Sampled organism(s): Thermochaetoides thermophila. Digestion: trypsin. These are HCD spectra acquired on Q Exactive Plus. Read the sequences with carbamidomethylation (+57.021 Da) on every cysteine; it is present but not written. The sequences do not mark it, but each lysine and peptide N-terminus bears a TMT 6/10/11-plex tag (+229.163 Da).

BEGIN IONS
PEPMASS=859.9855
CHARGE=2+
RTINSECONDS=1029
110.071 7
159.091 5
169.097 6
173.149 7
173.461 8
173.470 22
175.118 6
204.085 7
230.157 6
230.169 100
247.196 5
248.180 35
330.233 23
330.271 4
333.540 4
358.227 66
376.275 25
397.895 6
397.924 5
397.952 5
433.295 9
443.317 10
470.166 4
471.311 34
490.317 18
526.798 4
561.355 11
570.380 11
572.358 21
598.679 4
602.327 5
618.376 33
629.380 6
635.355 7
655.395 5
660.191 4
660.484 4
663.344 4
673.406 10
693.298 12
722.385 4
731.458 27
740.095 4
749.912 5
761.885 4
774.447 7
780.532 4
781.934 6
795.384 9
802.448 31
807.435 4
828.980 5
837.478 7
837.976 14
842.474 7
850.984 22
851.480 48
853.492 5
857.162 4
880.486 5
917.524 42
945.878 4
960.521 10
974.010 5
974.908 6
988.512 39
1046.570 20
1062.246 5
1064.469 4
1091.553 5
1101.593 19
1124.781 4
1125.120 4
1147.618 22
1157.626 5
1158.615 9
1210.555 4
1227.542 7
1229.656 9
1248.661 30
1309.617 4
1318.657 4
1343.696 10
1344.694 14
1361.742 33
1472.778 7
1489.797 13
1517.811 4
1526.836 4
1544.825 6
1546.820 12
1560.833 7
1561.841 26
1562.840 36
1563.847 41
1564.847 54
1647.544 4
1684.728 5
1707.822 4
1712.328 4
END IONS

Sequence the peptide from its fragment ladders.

Precursor m/z 859.9855 at 2+ works out to 1717.956 Da neutral mass.

y series, read from the C-terminus, starting from water plus a proton (19.018):
y1 376.275: +357.257 = K(+229.16)
y2 490.317: +114.042 = N
y3 561.355: +71.038 = A
y4 618.376: +57.021 = G
y5 731.458: +113.082 = L/I
y? 917.524: +186.066 = possibly W, or A + D, or E + G (order not shown)
y? 1046.570: +129.046 = E
y? 1147.618: +101.048 = T
y? 1248.661: +101.043 = T
y? 1361.742: +113.081 = L/I
From the last y ion up to MH+: 357.22 = Q with the terminal +229.16

b series | from N-terminus | start H+ (1.007):
b1 358.227: +357.220 = Q with the terminal +229.16
b2 471.311: +113.084 = L/I
b3 572.358: +101.047 = T
b4 673.406: +101.048 = T
b5 802.448: +129.042 = E
b? 988.512: +186.064 = possibly W, or A + D, or E + G (order not shown)
b? 1101.593: +113.081 = L/I
b? 1158.615: +57.022 = G
b? 1229.656: +71.041 = A
b? 1343.696: +114.040 = N
How far from the last b ion to MH+ minus water? 357.26 = K(+229.16)

That gives QLTTE[gap 186.064]LGANK; these steps do not settle the rest. L stands for leucine or isoleucine, which have the same mass.

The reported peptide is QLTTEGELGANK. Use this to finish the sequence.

GE weighs 186.064, for the gap of 186.064.
Its calculated mass is 1717.962 Da, and the precursor gives 1717.956.

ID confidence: 99%
Peak labels: intact tag 230.169; b1 358.227; p-NH3²⁺ 851.480; y7 917.524; b7 988.512; b2 471.311; y4 618.376; y11 1361.742; b5 802.448; y10 1248.661; y5 731.458; y1 376.275; a1 330.233; y9 1147.618; p-H2O²⁺ 850.984; b3 572.358; y8 1046.570; b8 1101.593; y2 490.317; b11 isotope 1344.694; y3 561.355; b4 673.406; a2 443.317; a7 960.521; b11 1343.696; b9 1158.615; b10 1229.656; b4-H2O 655.395